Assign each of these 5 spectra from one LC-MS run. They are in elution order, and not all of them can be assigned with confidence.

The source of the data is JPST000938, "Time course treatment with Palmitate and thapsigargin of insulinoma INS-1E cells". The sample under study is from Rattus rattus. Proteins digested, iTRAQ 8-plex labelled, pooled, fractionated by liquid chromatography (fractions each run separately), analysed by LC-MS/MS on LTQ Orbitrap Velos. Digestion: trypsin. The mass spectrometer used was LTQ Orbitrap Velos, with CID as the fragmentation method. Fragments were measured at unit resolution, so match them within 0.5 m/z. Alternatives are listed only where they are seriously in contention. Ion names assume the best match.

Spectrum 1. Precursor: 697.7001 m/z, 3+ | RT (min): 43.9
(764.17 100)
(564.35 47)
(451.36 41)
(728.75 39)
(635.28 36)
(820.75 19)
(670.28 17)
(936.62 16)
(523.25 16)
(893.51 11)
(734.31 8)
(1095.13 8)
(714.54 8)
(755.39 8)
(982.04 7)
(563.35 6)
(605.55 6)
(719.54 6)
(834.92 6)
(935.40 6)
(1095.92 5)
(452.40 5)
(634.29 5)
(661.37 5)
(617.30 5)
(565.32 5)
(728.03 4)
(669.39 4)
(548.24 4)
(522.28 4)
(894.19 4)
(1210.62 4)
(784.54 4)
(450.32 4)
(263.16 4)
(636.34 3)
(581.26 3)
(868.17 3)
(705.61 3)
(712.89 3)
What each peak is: 451.36: y1 +K(itraq8), 564.35: y2 +L, 635.28: y3 +A, 523.25: b1 +(itraq8)-W(diox), 868.17: b4 +TDE, 1095.13: b6 +NI, 548.24: b6++, 1210.62: b7 +D, 728.75: b9++ +M(ox)V, 764.17: b10++ +A, 820.75: b11++ +L, 617.30: y3-H2O, 670.28: b8-H2O++, 755.39: b10-H2O++, 734.31: y4 or y10++, 452.40: y1 isotope, 565.32: y2 isotope, 636.34: y3 isotope
Likeliest peptide: (itraq8)-W(diox)TDENIDM(ox)VALK(itraq8)
Match confidence: 0.90
Also possible: none close
Protein match: Cytoplasmic dynein 1 heavy chain 1 (Dync1h1, P38650) | Position in protein: 2843-2854 | Precursor neutral mass: 2090.078 Da

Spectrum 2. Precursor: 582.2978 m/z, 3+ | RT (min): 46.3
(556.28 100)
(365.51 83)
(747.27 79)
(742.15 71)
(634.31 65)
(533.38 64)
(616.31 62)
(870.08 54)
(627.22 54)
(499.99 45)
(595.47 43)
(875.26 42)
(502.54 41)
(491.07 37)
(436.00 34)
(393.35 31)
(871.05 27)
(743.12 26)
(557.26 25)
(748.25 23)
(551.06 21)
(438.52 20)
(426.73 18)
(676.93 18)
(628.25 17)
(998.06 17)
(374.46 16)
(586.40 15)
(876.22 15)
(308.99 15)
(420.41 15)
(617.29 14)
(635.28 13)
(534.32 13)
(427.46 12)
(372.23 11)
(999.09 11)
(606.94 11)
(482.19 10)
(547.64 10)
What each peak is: 393.35: y2 +W(diox)R, 627.22: y4 +AY, 742.15: y5 +D, 870.08: y6 +Q, 436.00: y6++, 499.99: y7++ +Q, 606.94: y9++ +TL, 533.38: b2 +(itraq8)-DI, 634.31: b3 +T, 747.27: b4 +L, 875.26: b5 +Q, 438.52: b5++, 502.54: b6++ +Q, 595.47: b8++ +DA, 676.93: b9++ +Y, 426.73: y6-H2O++, 616.31: b3-H2O, 586.40: b8-H2O++, 556.28: y3 or y8++, 534.32: b2 isotope, 617.29: b3-H2O isotope, 628.25: y4 isotope, 635.28: b3 isotope, 743.12: y5 isotope, 748.25: b4 isotope, 871.05: y6 isotope, 876.22: b5 isotope
Likeliest peptide: (itraq8)-DITLQQDAYW(diox)R
Match confidence: 0.90
Also possible: none close
Precursor neutral mass: 1743.872 Da

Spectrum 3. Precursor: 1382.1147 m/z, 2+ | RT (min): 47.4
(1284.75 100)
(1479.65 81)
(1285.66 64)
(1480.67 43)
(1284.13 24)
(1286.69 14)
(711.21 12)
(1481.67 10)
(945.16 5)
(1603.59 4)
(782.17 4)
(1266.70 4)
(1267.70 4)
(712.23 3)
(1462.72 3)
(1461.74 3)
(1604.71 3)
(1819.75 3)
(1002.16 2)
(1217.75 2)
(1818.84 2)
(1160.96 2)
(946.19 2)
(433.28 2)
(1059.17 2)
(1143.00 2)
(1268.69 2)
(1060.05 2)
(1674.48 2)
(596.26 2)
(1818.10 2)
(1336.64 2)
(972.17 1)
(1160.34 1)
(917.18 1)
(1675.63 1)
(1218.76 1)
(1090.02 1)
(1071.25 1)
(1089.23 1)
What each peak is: 1284.75: y12, 1603.59: y15 +GFD, 1818.84: y18 +GSA, 711.21: b3 +(itraq8)-QYD, 782.17: b4 +A, 945.16: b5 +Y, 1002.16: b6 +G, 1217.75: b9 +SAG, 1479.65: b11 +FD, 1266.70: y12-H2O, 1461.74: b11-H2O, 1462.72: b11-NH3, 712.23: b3 isotope, 946.19: b5 isotope, 1218.76: b9 isotope, 1267.70: y12-H2O isotope, 1285.66: y12 isotope, 1480.67: b11 isotope, 1604.71: y15 isotope, 1819.75: y18 isotope
Likeliest peptide: (itraq8)-QYDAYGSAGFDPGASSSGQGYW(diox)R
Match confidence: 0.80
Also possible: none close
Precursor neutral mass: 2762.215 Da

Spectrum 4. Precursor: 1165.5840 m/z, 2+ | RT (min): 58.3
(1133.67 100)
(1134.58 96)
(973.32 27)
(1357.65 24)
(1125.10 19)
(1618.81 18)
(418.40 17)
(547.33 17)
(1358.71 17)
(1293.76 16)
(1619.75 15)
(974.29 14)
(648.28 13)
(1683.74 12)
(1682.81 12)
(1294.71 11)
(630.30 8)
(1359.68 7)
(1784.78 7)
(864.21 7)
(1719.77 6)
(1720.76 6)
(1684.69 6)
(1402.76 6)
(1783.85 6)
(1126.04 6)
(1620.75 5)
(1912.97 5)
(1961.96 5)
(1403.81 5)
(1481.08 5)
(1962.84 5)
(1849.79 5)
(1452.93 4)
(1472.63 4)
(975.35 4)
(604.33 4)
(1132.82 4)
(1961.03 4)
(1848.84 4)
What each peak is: 1357.65: y10, 1472.63: y11 +D, 1682.81: y13 +PL, 1783.85: y14 +T, 1912.97: y15 +E, 418.40: b1 +(itraq8)-L, 547.33: b2 +E, 648.28: b3 +T, 1402.76: b10, 630.30: b3-H2O, 1358.71: y10 isotope, 1403.81: b10 isotope, 1683.74: y13 isotope, 1784.78: y14 isotope
Likeliest peptide: (itraq8)-LETPLDNSVEFM(ox)QIW(diox)R
Match confidence: 0.35
Also possible: none close
Precursor neutral mass: 2329.153 Da

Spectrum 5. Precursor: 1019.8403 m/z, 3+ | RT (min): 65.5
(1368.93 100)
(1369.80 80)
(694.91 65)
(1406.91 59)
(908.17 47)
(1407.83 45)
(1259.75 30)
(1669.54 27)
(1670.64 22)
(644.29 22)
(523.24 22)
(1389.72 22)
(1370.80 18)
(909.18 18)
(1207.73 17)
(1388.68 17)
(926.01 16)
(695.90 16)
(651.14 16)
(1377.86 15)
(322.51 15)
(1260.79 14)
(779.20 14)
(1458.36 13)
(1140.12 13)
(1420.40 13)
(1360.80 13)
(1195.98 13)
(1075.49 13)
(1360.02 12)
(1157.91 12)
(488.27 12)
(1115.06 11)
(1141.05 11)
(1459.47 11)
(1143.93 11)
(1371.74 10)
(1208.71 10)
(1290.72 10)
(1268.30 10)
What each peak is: 488.27: y4, 322.51: y5++ +R, 1388.68: y12, 694.91: y12++, 926.01: y16++, 1075.49: y19++ +VAE, 1140.12: y20++ +E, 1268.30: y22++ +QQ, 523.24: b1 +(itraq8)-W(diox), 651.14: b2 +Q, 779.20: b3 +Q, 908.17: b4 +E, 1669.54: b11, 1207.73: b18++, 1406.91: b21++ +RLE, 1389.72: b9-H2O, 644.29: y5 or y11++, 909.18: b4 isotope, 1670.64: b11 isotope
Likeliest peptide: (itraq8)-W(diox)QQEVAETVFDTINAETDRLEAR
Match confidence: 0.40
Also possible: none close
Precursor neutral mass: 3056.499 Da